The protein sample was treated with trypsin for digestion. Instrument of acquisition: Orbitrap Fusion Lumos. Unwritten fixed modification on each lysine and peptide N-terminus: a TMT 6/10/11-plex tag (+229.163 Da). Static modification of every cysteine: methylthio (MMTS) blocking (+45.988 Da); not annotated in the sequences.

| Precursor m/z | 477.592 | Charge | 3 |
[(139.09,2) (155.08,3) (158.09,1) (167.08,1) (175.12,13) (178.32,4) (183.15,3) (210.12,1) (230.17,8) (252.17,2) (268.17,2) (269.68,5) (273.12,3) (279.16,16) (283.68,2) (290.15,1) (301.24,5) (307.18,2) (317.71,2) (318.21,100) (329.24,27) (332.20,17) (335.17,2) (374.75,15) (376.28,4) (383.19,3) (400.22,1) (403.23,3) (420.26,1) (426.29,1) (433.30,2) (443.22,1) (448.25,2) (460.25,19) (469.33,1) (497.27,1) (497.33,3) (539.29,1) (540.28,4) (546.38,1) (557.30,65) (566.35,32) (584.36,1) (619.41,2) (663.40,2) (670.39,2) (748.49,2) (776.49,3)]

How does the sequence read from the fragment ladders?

The precursor m/z of 477.592 at charge 3+ translates to a neutral mass of 1429.754 Da.

Here is the y series, read from the C-terminus and starting from water plus a proton (19.018):
y1 175.12: +156.10 = R
y2 290.15: +115.03 = D
y3 403.23: +113.08 = L/I
y4 460.25: +57.02 = G
y5 557.30: +97.05 = P
y6 670.39: +113.09 = L/I
Mass difference, last y ion to MH+: 760.37 = an unread stretch

The b ladder begins at 1.007 (a proton) and is read from the N-terminus:
b1 329.24: +328.23 = V with the terminal +229.16
b2 426.29: +97.05 = P
b3 497.33: +71.04 = A

The complement of y 670.39 lies 264.05 from b 497.33: an unread stretch

These steps get as far as VPA<gap 264.05>LPGLDR, leaving the gaps open. Any L could be I.

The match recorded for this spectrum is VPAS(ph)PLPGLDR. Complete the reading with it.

S(ph)P accounts for the 264.05 gap (calc. 264.051).
Calculated mass 1429.753 Da; observed 1429.754 Da.

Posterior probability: 0.99
Assignments:
| m/z | ion |
|---|---|
| 175.12 | y1+ |
| 290.15 | y2+ |
| 403.23 | y3+ |
| 460.25 | y4+ |
| 557.30 | y5+ |
| 279.16 | y5++ |
| 670.39 | y6+ |
| 329.24 | b1+ |
| 426.29 | b2+ |
| 497.33 | b3+ |
| 158.09 | y1-NH3+ |
| 273.12 | y2-NH3+ |
| 443.22 | y4-NH3+ |
| 539.29 | y5-H2O+ |
| 540.28 | y5-NH3+ |
| 566.35 | b4-H3PO4+ |
| 663.40 | b5-H3PO4+ |
| 776.49 | b6-H3PO4+ |
| 301.24 | a1+ |
| 469.33 | a3+ |
| 155.08 | internal PG |
| 268.17 | internal LPG |
| 383.19 | internal PGLD |
| 230.17 | whole tag |